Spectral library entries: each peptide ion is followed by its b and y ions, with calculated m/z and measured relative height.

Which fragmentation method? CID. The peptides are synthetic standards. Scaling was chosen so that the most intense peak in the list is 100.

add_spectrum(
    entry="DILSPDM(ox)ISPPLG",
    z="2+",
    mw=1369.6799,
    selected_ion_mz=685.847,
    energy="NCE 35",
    peak_list={
    229.1183: (14.00, "b2"),
    286.1761: (6.00, "y3"),
    342.2024: (29.00, "b3"),
    383.2289: (58.98, "y4"),
    429.2344: (18.01, "b4"),
    470.2609: (32.01, "y5"),
    526.2871: (3.00, "b5"),
    583.3450: (10.00, "y6"),
    641.3141: (7.00, "b6"),
    730.3804: (1.00, "y7"),
    788.3495: (7.00, "b7"),
    845.4073: (2.00, "y8"),
    901.4335: (36.01, "b8"),
    942.4601: (37.99, "y9"),
    988.4656: (56.01, "b9"),
    1029.4921: (100.00, "y10"),
    1085.5183: (2.00, "b10"),
    1142.5762: (2.00, "y11"),
    1182.5710: (4.00, "b11")
}
)

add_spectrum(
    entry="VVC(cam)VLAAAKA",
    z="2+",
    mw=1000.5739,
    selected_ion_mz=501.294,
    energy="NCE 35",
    peak_list={
    199.1441: (11.00, "b2"),
    218.1499: (8.00, "y2"),
    289.1870: (4.00, "y3"),
    359.1747: (10.00, "b3"),
    360.2242: (9.00, "y4"),
    402.2258: (17.00, "y8(2+)"),
    431.2613: (13.00, "y5"),
    451.7600: (6.00, "y9(2+)"),
    456.7704: (100.00, "b9(2+)"),
    458.2432: (9.00, "b4"),
    544.3453: (13.00, "y6"),
    571.3272: (11.00, "b5"),
    642.3643: (25.00, "b6"),
    643.4138: (23.00, "y7"),
    713.4014: (12.00, "b7"),
    784.4386: (46.00, "b8"),
    803.4444: (52.00, "y8"),
    902.5128: (1.00, "y9"),
    912.5335: (2.00, "b9")
}
)

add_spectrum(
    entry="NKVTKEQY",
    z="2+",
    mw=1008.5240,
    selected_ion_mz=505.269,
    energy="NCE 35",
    peak_list={
    182.0812: (44.68, "y1"),
    243.1452: (4.25, "b2"),
    310.1397: (2.13, "y2"),
    342.2136: (8.51, "b3"),
    350.7030: (4.25, "b6(2+)"),
    414.7323: (29.79, "b7(2+)"),
    448.2478: (4.25, "y7(2+)"),
    668.3250: (10.64, "y5"),
    700.3988: (6.38, "b6"),
    767.3934: (12.77, "y6"),
    828.4574: (100.00, "b7")
}
)

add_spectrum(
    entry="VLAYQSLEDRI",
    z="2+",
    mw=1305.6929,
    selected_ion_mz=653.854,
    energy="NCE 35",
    peak_list={
    213.1598: (18.99, "b2"),
    284.1969: (25.00, "b3"),
    288.2030: (10.00, "y2"),
    323.1819: (1.00, "y5(2+)"),
    403.2299: (24.00, "y3"),
    430.7273: (10.00, "y7(2+)"),
    447.2602: (15.00, "b4"),
    512.2589: (12.00, "y8(2+)"),
    532.2725: (46.00, "y4"),
    547.7775: (24.00, "y9(2+)"),
    575.3188: (48.00, "b5"),
    588.3064: (98.00, "b10(2+)"),
    604.3195: (21.00, "y10(2+)"),
    645.3566: (64.99, "y5"),
    662.3508: (3.00, "b6"),
    732.3887: (100.00, "y6"),
    775.4349: (12.00, "b7"),
    860.4472: (68.02, "y7"),
    904.4775: (10.00, "b8"),
    1019.5044: (8.00, "b9"),
    1023.5106: (56.01, "y8"),
    1094.5476: (100.00, "y9"),
    1175.6055: (6.00, "b10"),
    1207.6317: (3.00, "y10")
}
)